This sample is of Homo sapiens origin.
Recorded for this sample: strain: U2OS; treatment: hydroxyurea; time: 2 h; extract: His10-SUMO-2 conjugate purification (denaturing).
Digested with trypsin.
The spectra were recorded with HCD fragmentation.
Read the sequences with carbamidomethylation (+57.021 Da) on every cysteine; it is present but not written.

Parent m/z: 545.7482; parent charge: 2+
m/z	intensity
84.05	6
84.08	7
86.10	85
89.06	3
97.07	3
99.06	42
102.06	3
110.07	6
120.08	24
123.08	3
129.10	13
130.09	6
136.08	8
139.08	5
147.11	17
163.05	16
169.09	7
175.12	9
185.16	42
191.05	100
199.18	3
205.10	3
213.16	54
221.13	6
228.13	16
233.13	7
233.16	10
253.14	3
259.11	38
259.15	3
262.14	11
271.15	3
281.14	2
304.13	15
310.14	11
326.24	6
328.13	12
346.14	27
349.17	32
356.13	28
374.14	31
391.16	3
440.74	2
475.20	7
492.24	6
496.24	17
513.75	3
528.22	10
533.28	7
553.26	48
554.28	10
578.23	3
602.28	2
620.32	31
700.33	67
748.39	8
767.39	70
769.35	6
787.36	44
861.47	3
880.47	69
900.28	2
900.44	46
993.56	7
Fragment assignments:
147.11,y1 +K
262.14,y2 +D
349.17,y3 +S
496.24,y4 +F
553.26,y5 +G
700.33,y6 +F
787.36,y7 +S
900.44,y8 +L
191.05,b1 +(+43.01)-M(+15.99)
304.13,b2 +L
391.16,b3 +S
129.10,y1-H2O
130.09,y1-NH3
769.35,y7-H2O
163.05,a1
513.75,parent-CH4SO 2+
205.10,int FG
84.08,K-NH3 immonium
86.10,L/I immonium
120.08,F immonium
Proposed peptides:
1. (+43.01)-M(+15.99)LSFGFSDK, probability 0.99
Molecular formula: C48H71N11O16S
Mass error: +1.6 ppm
Bond coverage: 8 of 8
Species: Homo sapiens
Order taken from the database: none